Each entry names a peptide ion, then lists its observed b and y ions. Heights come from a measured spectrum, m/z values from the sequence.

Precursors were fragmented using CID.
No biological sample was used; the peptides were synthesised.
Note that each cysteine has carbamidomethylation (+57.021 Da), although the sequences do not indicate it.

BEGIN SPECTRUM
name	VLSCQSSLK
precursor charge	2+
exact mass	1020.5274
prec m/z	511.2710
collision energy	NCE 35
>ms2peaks
    213.160 <161> b2
    300.192 <23> b3
    347.229 <23> y3
    405.195 <172> y7++
    434.261 <57> y4
    460.222 <57> b4
    461.737 <92> y8++
    562.320 <46> y5
    588.281 <103> b5
    675.313 <11> b6
    722.350 <69> y6
    762.345 <11> b7
    809.382 <999> y7
    875.429 <34> b8
    922.466 <34> y8
END SPECTRUM

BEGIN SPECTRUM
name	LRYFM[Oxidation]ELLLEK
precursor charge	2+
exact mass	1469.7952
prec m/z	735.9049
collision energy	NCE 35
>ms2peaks
    276.155 <182> y2
    389.239 <272> y3
    485.247 <272> b7++
    502.324 <182> y4
    541.789 <272> b8++
    580.324 <91> b4
    598.331 <91> b9++
    601.312 <182> y9++
    615.408 <272> y5
    662.852 <182> b10++
    679.363 <182> y10++
    727.360 <908> b5
    856.402 <272> b6
    969.486 <454> b7
    1082.570 <999> b8
    1195.654 <726> b9
    1201.617 <182> y9
    1324.697 <636> b10
END SPECTRUM

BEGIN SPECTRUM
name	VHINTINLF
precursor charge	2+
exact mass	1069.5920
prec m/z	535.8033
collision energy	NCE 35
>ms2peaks
    166.086 <120> y1
    237.135 <10> b2
    279.170 <140> y2
    339.700 <20> b6++
    350.219 <20> b3
    393.213 <180> y3
    396.722 <190> b7++
    453.264 <999> b8++
    464.262 <30> b4
    506.297 <40> y4
    565.309 <50> b5
    607.345 <20> y5
    678.393 <340> b6
    721.388 <20> y6
    792.436 <529> b7
    905.520 <480> b8
END SPECTRUM

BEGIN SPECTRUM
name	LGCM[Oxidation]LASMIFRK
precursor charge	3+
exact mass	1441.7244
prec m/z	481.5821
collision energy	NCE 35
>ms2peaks
    171.113 <32> b2
    282.187 <48> y4++
    303.214 <254> y2
    331.143 <48> b3
    347.707 <48> y5++
    391.223 <95> y6++
    426.742 <63> y7++
    450.282 <174> y3
    556.801 <238> y9++
    563.366 <127> y4
    591.263 <63> b5
    636.817 <460> y10++
    648.817 <32> b11++
    662.300 <32> b6
    665.327 <999> y11++
    694.407 <63> y5
    749.332 <32> b7
    781.439 <63> y6
    880.373 <48> b8
END SPECTRUM

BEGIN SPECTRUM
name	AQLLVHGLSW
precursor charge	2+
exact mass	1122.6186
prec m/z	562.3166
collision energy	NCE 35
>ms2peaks
    200.103 <130> b2
    205.097 <210> y1
    292.129 <569> y2
    313.187 <140> b3
    360.214 <10> b7++
    405.213 <10> y3
    416.756 <10> b8++
    426.271 <90> b4
    460.272 <40> b9++
    462.235 <70> y4
    525.340 <150> b5
    526.798 <70> y9++
    599.294 <230> y5
    662.398 <80> b6
    698.362 <240> y6
    719.420 <20> b7
    811.446 <300> y7
    832.504 <999> b8
    919.536 <609> b9
    924.530 <539> y8
END SPECTRUM